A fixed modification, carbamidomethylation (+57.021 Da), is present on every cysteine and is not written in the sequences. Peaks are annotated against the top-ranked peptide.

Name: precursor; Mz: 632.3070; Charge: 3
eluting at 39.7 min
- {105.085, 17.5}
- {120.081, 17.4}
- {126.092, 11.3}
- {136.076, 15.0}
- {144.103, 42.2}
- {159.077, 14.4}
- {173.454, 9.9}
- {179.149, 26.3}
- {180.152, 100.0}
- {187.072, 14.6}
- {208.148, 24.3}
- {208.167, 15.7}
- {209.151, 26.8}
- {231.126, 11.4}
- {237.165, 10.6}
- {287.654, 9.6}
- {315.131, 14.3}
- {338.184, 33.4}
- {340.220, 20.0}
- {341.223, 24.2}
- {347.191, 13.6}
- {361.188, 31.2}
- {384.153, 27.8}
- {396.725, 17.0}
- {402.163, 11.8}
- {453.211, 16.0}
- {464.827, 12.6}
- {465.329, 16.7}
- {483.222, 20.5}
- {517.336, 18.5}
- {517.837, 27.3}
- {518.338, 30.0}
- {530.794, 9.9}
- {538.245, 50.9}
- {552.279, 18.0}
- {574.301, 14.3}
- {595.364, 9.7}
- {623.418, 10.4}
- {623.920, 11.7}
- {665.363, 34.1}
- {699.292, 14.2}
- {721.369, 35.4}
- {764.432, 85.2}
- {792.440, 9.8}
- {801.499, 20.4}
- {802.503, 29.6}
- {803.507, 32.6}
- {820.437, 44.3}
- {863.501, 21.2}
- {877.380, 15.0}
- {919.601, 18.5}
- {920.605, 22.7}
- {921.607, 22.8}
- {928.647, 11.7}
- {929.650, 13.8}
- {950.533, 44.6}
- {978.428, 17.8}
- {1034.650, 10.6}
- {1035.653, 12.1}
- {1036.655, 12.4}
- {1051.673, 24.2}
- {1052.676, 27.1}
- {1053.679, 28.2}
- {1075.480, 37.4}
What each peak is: 877.380 -> y7, 978.428 -> y8, 1075.480 -> y9, 538.245 -> y9^2, 574.301 -> b5, 287.654 -> b5^2, 721.369 -> b6, 361.188 -> b6^2, 820.437 -> b7, 792.440 -> a7, 120.081 -> imm F
Likeliest peptide: PPLHEFVPTDEEDIEK
P(correct): 85%
Error: -0.2 ppm; Intensity explained: 19%; Measured neutral mass: 1893.899 Da; Peptide ends: one end was not made by the enzyme

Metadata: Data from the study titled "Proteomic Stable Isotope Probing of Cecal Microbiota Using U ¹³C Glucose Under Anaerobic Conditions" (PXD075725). Proteomic stable isotope probing was used to identify active members of mouse cecal microbiota that assimilate carbon from glucose. Cecal microbiota were incubated anaerobically in deoxygenated M9 medium with 100% U-13C glucose, and proteins were analysed by metaproteomics to measure 13C incorporation. Sample details: organism: mouse cecal microbiota; treatment: 100% U-13C glucose labelling; medium: deoxygenated M9 medium with 0.3 g/L sodium thioglycolate; setting: anaerobic incubation. Proteins were cut into peptides with trypsin. Acquisition: HCD on Orbitrap Fusion Lumos.